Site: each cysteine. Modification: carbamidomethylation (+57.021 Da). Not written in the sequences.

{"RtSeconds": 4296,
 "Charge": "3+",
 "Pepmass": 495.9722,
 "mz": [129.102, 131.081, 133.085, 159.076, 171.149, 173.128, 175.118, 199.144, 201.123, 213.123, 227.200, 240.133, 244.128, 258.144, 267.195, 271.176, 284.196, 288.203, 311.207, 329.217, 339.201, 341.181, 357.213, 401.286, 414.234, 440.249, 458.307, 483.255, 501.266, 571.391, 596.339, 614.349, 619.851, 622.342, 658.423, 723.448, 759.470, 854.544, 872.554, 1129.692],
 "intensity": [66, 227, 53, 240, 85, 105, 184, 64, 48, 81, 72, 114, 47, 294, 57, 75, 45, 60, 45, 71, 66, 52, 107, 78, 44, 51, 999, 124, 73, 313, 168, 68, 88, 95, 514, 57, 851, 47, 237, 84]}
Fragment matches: 175.118 -> y1 +R, 288.203 -> y2 +L, 401.286 -> y3 +I, 458.307 -> y4 +G, 571.391 -> y5 +L, 658.423 -> y6 +S, 759.470 -> y7 +T, 872.554 -> y8 +I, 1129.692 -> y11 +GSI, 159.076 -> b2 +SA, 258.144 -> b3 +V, 357.213 -> b4 +V, 414.234 -> b5 +G, 501.266 -> b6 +S, 614.349 -> b7 +I, 271.176 -> y2-NH3, 854.544 -> y8-H2O, 240.133 -> b3-H2O, 339.201 -> b4-H2O, 483.255 -> b6-H2O, 596.339 -> b7-H2O, 131.081 -> a2, 329.217 -> a4, 171.149 -> int VV-CO, 173.128 -> int SI-CO, 199.144 -> int VV, 201.123 -> int SI, 244.128 -> int VGS, 284.196 -> int LGI
Candidate: SAVVGSIITSLGILR, confident
Modified residues: none | Chemical formula: C66H120N18O20 | Mass error: +1.4 ppm | Matched intensity: 88% | Bonds covered: 13 of 14 | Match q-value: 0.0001 | Protein match: GH07286p (Dmel\CG13850, Q9VD14) | Position in protein: 278-292 | Precursor neutral mass: 1484.895 Da | Residues whose order the peaks leave open: S1-A2

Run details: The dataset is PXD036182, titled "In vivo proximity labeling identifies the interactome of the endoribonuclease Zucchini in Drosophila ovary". Taxon: Drosophila melanogaster. Sample details: material: ovary; genotype: transgenic Zucchini-TurboID; treatment: bait: Zucchini-TurboID; extract: streptavidin-enriched biotinylated peptides. The digestion used trypsin. Precursors were fragmented using HCD; instrument: Orbitrap Eclipse.